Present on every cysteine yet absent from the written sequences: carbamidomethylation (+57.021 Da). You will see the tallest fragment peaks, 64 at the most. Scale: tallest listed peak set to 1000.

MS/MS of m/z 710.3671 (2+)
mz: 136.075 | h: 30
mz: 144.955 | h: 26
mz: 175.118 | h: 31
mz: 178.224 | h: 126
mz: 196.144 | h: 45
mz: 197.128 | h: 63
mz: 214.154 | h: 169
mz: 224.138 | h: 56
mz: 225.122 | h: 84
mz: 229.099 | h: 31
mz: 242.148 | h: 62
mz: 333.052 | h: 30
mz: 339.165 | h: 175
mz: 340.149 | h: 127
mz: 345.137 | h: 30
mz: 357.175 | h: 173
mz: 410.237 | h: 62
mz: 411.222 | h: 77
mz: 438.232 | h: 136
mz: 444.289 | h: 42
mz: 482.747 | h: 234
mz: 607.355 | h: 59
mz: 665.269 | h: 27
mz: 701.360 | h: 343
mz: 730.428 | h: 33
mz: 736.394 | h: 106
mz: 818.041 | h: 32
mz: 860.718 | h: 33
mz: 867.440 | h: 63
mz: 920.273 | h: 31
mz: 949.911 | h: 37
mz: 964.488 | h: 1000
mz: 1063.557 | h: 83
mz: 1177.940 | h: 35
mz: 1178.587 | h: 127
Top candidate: QLDVPMEYVLGR (near certain)
PTMs: none
Share of listed intensity explained: 84%
Cleavages seen: 8 of 11
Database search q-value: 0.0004
Neutral mass: 1418.720 Da
Order not shown by the fragments: Q1-L2, V9-G11
Peak annotations: {"immonium Y": 136.075, "y1": 175.118, "internal-VP": 197.128, "a2": 214.154, "b2-H2O": 224.138, "b2-NH3": 225.122, "internal-PM": 229.099, "b2": 242.148, "b3-H2O": 339.165, "b3-NH3": 340.149, "b3": 357.175, "b4-H2O": 438.232, "y4": 444.289, "y8²⁺": 482.747, "y5": 607.355, "precursor-H2O²⁺": 701.360, "y6": 736.394, "y7": 867.440, "y8": 964.488, "y9": 1063.557, "y10": 1178.587}

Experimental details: The enzyme used for digestion was trypsin. Instrument: Orbitrap Fusion Lumos; fragmentation: HCD.